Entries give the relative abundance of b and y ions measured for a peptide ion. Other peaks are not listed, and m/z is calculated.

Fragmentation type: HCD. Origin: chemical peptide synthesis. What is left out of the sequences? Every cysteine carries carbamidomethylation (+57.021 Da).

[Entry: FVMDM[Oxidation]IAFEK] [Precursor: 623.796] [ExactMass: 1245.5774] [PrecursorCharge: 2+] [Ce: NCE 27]
#,M/Z,Rel. Int.,label
1,147.113,50,y1+
2,247.144,490,b2+
3,276.155,50,y2+
4,378.185,20,b3+
5,423.224,100,y3+
6,493.212,10,b4+
7,494.261,110,y4+
8,500.728,220,y8++
9,550.262,60,y9++
10,607.345,60,y5+
11,640.247,10,b5+
12,753.331,10,b6+
13,754.380,80,y6+
14,824.368,20,b7+
15,869.407,280,y7+
16,1000.448,999,y8+
17,1099.516,70,y9+
END

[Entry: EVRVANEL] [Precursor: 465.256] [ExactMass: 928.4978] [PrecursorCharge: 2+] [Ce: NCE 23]
#,M/Z,Rel. Int.,label
1,132.102,999,y1+
2,229.118,90,b2+
3,261.145,130,y2+
4,385.219,90,b3+
5,399.709,50,b7++
6,555.325,70,b5+
7,669.368,250,b6+
8,701.394,80,y6+
9,798.410,250,b7+
END

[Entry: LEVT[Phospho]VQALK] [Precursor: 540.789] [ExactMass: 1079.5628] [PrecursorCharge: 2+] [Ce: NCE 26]
#,M/Z,Rel. Int.,label
1,147.113,230,y1+
2,243.134,999,b2+
3,260.197,110,y2+
4,331.234,170,y3+
5,342.202,90,b3+
6,419.725,210,y7++
7,459.293,310,y4+
8,558.361,170,y5+
9,739.375,180,y6+
10,838.443,769,y7+
11,967.486,130,y8+
END

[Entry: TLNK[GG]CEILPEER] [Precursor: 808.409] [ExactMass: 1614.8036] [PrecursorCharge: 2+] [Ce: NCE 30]
#,M/Z,Rel. Int.,label
1,175.119,80,y1+
2,215.139,70,b2+
3,304.162,140,y2+
4,329.182,30,b3+
5,433.204,30,y3+
6,530.257,999,y4+
7,571.320,90,b4+
8,643.341,410,y5+
9,644.322,160,y9++
10,701.343,160,y10++
11,731.350,40,b5+
12,756.425,190,y6+
13,757.885,20,y11++
14,860.393,30,b6+
15,885.468,260,y7+
16,973.477,80,b7+
17,1045.498,559,y8+
18,1086.561,120,b8+
19,1287.636,110,y9+
20,1401.679,100,y10+
END

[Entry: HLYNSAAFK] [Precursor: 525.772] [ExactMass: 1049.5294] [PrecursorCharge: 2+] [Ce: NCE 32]
#,M/Z,Rel. Int.,label
1,147.113,559,y1+
2,251.150,999,b2+
3,294.181,500,y2+
4,308.148,30,b5++
5,343.666,40,b6++
6,365.218,200,y3+
7,414.214,90,b3+
8,436.255,60,y4+
9,523.287,90,y5+
10,528.257,50,b4+
11,615.289,120,b5+
12,637.330,100,y6+
13,686.326,220,b6+
14,757.363,460,b7+
15,800.394,929,y7+
16,904.431,110,b8+
17,913.478,440,y8+
END

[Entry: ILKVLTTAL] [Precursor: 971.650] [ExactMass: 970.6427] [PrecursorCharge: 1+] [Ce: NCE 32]
#,M/Z,Rel. Int.,label
1,227.175,120,b2+
2,355.270,290,b3+
3,454.339,999,b4+
4,567.423,430,b5+
5,668.471,250,b6+
6,745.482,160,y7+
7,769.518,200,b7+
8,840.555,270,b8+
END

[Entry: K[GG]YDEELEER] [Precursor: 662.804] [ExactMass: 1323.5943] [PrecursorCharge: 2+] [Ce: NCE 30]
#,M/Z,Rel. Int.,label
1,175.119,90,y1+
2,304.162,140,y2+
3,406.208,120,b2+
4,433.204,110,y3+
5,521.235,90,b3+
6,546.288,160,y4+
7,650.278,40,b4+
8,675.331,170,y5+
9,779.321,40,b5+
10,804.373,230,y6+
11,892.405,30,b6+
12,919.400,999,y7+
13,1021.447,20,b7+
14,1082.464,440,y8+
15,1150.490,20,b8+
END

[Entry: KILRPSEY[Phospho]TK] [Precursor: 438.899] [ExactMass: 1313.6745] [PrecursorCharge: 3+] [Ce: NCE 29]
#,M/Z,Rel. Int.,label
1,147.113,60,y1+
2,248.160,30,y2+
3,402.662,20,y6++
4,480.713,30,y7++
5,491.190,40,y3+
6,534.268,20,b8++
7,537.255,579,y8++
8,584.792,50,b9++
9,593.797,999,y9++
10,804.318,110,y6+
END

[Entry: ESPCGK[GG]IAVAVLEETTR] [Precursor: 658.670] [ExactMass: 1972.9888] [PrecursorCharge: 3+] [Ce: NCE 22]
#,M/Z,Rel. Int.,label
1,175.119,50,y1+
2,217.082,110,b2+
3,276.167,70,y2+
4,374.695,130,y6++
5,377.214,100,y3+
6,424.230,110,y7++
7,459.748,70,y8++
8,474.165,60,b4+
9,479.227,90,b8++
10,506.257,380,y4+
11,509.282,70,y9++
12,528.761,190,b9++
13,544.801,100,y10++
14,564.279,350,b10++
15,601.343,30,y11++
16,613.814,390,b11++
17,635.299,999,y5+
18,670.356,190,b12++
19,734.877,60,b13++
20,748.384,929,y6+
21,750.923,30,y13++
22,799.398,40,b14++
23,830.938,50,y14++
24,847.452,509,y7+
25,849.922,40,b15++
26,879.464,470,y15++
27,918.489,440,y8+
28,957.446,80,b8+
29,1017.557,150,y9+
30,1056.514,80,b9+
31,1088.595,80,y10+
32,1127.551,70,b10+
33,1226.620,50,b11+
END

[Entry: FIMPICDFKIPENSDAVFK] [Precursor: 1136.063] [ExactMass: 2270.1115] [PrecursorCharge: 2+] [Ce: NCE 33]
#,M/Z,Rel. Int.,label
1,147.113,70,y1+
2,261.160,430,b2+
3,294.181,240,y2+
4,392.200,50,b3+
5,393.250,80,y3+
6,464.287,120,y4+
7,489.253,30,b4+
8,579.314,10,y5+
9,602.337,10,b5+
10,666.346,50,y6+
11,762.368,100,b6+
12,780.389,60,y7+
13,835.398,50,y14++
14,877.395,20,b7+
15,940.467,250,y16++
16,989.476,50,b17++
17,1005.987,100,y17++
18,1006.484,999,y9+
19,1024.463,20,b8+
20,1119.568,150,y10+
21,1152.558,10,b9+
22,1247.663,90,y11+
23,1265.642,110,b10+
24,1394.731,50,y12+
25,1509.758,10,y13+
26,1669.789,10,y14+
END